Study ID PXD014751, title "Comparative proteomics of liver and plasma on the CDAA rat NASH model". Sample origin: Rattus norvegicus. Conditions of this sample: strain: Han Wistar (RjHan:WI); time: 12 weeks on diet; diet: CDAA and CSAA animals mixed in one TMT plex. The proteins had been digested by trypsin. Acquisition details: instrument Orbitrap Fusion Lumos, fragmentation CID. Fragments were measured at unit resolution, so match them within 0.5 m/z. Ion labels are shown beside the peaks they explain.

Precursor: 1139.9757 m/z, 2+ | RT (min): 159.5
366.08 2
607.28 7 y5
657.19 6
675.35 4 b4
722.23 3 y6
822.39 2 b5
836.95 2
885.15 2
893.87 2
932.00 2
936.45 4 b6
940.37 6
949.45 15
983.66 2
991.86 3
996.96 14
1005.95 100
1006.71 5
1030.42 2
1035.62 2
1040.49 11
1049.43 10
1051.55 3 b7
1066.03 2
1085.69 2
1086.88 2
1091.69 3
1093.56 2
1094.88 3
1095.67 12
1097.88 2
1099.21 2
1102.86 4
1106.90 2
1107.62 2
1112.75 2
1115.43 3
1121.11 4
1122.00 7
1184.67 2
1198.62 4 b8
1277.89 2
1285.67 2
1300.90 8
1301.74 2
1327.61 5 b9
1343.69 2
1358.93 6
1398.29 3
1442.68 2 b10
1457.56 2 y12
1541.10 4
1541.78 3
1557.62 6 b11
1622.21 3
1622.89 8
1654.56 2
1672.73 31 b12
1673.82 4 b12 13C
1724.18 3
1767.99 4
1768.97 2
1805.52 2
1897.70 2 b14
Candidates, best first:
1. (tmt)-TQTDFNDM(ox)EDDDPQISY, probability 0.99
PTMs: a TMT 6/10/11-plex tag on the N-terminus and oxidation on M8
Theoretical neutral mass: 2277.9422 Da
Precursor error: -2.4 ppm
Precursor neutral mass: 2277.937 Da
Cleavage: one end was not made by the enzyme
Order not fixed by the main ion series: T1-D4, P13-Q14, I15-Y17